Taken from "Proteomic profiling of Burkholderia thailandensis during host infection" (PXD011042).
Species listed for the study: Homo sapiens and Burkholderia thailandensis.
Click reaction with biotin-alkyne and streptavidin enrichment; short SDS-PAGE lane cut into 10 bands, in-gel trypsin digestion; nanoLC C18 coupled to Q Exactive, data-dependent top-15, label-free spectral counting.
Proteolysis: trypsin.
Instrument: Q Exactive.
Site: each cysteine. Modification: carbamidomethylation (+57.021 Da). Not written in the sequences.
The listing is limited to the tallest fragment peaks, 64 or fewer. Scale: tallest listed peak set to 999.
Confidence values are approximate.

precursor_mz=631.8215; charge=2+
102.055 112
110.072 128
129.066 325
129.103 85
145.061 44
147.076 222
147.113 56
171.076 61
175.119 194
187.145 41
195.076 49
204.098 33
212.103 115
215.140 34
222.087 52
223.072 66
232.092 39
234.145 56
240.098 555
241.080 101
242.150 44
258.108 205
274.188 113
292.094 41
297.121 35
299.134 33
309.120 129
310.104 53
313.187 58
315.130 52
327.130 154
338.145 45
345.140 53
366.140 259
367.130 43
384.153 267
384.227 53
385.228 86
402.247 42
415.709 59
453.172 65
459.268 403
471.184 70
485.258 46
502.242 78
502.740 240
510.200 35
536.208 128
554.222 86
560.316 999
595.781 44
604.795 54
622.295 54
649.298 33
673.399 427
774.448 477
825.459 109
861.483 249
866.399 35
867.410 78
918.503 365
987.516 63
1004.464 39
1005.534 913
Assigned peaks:
ion	m/z
y1 +R	175.119
y2 +V	274.188
y3 +Q	402.247
y4 +G	459.268
y5 +T	560.316
y6 +I	673.399
y7 +T	774.448
y8 +S	861.483
y9 +G	918.503
y10 +S	1005.534
b2 +EQ	258.108
b3 +S	345.140
y10-H2O	987.516
b2-H2O	240.098
b2-NH3	241.080
b3-H2O	327.130
b4-H2O	384.153
b5-H2O	471.184
a1	102.055
SG internal	145.061
TI-CO internal	187.145
TI internal	215.140
SGS internal	232.092
Potential peptides: {"EQSGSTITGQVR": 0.99}
Mods: none
Monoisotopic mass: 1261.6262 Da
Precursor error: +1.7 ppm
Explained intensity: 64%
Bond coverage: 10 of 11
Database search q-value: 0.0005
Protein: Valine--tRNA ligase (valS, A0AAW9D627)
Precursor neutral mass: 1261.628 Da
Residues whose order the peaks leave open: E1-Q2